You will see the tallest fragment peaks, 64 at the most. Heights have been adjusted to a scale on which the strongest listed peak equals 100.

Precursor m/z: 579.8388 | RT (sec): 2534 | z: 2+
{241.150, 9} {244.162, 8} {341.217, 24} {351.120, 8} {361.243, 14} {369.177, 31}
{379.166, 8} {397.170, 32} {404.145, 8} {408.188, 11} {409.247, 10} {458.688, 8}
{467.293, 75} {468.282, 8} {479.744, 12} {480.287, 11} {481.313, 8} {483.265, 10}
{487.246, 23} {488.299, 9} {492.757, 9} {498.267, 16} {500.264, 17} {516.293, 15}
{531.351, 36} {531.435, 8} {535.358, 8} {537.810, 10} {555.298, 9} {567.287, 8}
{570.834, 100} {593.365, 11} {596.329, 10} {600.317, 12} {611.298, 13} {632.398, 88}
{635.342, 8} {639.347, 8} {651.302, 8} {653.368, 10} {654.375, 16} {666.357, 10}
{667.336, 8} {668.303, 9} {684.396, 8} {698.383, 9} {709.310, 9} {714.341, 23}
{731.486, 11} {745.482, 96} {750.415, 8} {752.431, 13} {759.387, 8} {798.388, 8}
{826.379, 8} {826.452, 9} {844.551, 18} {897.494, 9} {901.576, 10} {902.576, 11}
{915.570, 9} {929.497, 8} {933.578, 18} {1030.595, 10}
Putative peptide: QEGVLTGITLK
P(correct): 99%
Modified residues: none; Theoretical neutral mass: 1157.6656 Da; Source protein: Fimbrillin family protein (F2Y51_11580, A0A4Q5I0Q9); Residues: 168-178; Organism: Phocaeicola dorei
Ions assigned:
570.83  precursor-H2O^2
745.48  y7
632.40  y6
531.35  y5
397.17  b4-NH3
844.55  y8
361.24  y3
611.30  b6-NH3
902.58  y9 isotope
901.58  y9
667.34  b7-H2O

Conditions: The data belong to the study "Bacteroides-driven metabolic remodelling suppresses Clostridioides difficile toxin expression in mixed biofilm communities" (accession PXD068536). Sample source (organism): Phocaeicola dorei CL02T00C15. Experimental condition: strain: CL02T00C15; medium: SAB+ broth. Digested with trypsin. The mass spectrometer used for acquisition was timsTOF Pro.